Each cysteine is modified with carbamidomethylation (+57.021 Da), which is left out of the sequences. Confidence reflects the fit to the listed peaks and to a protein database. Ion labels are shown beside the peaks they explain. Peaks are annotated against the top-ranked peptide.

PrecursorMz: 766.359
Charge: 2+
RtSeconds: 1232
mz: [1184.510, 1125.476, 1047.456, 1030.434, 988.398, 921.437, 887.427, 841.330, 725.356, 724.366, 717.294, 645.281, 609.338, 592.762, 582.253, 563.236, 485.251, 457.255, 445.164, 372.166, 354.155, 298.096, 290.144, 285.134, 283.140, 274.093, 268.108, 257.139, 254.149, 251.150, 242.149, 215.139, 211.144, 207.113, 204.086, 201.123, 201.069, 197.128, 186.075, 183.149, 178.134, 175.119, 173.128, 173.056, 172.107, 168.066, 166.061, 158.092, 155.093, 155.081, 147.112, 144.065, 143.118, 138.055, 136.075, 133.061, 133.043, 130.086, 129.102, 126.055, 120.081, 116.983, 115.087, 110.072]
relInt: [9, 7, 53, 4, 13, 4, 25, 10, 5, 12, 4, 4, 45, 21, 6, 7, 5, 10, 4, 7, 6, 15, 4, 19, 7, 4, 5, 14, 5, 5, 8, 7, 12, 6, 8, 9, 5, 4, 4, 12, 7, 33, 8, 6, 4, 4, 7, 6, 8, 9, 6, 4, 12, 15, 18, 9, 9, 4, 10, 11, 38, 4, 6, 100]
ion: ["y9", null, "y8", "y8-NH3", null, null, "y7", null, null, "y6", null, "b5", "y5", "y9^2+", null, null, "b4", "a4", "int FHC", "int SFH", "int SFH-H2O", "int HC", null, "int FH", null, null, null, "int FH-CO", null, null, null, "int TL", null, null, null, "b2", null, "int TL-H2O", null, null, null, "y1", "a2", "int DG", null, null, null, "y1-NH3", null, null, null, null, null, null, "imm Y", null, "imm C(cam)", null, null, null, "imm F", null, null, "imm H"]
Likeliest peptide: ISFHCYDGYTLR - near certain
Calculated mass: 1530.6925 Da
Share of listed intensity explained: 65%
Backbone bonds with an ion: 7 of 11
Protein's organism: Homo sapiens
Neutral mass: 1530.703 Da
Order not fixed by the main ion series: I1-S2, G8-L11

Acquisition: Sample source (organism): Homo sapiens. Proteolytic enzyme: trypsin. Measured on Q Exactive (HCD).